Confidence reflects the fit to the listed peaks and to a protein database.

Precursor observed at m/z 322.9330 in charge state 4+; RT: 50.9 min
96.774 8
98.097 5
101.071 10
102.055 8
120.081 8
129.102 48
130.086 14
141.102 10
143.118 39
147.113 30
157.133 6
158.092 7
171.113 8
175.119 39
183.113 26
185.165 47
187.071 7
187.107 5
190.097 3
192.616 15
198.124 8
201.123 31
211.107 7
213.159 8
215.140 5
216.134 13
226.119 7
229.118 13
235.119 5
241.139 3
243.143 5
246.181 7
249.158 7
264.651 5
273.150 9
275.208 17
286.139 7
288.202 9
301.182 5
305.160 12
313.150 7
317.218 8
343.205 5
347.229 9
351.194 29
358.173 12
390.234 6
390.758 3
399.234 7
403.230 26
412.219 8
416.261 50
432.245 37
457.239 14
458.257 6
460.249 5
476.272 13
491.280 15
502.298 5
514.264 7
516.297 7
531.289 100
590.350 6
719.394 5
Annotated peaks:
147.113,y1 +K
275.208,y2 +K
390.234,y3 +D
491.280,y4 +T
590.350,y5 +V
719.394,y6 +E
243.143,b2 +[Carbamidomethyl]-GK
358.173,b3 +D
457.239,b4 +V
129.102,y1-H2O
130.086,y1-NH3
187.107,y3-NH3 2+
351.194,y6-H2O 2+
226.119,b2-NH3
102.055,imm. E
Candidate peptides:
1. [Carbamidomethyl]-GKDVIEVTDKK (weak, 60%)
2. GK[Carbamidomethyl]DVIEVTDKK (very weak, 10%)
The peaks do not settle the modification site.
Neutral mass: 1287.703 Da

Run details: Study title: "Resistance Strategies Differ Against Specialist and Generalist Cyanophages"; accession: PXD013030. The sample: organism: Synechococcus; treatment: cyanophage infection. Enzyme: trypsin. The spectra come from Q Exactive, and fragmentation was by HCD.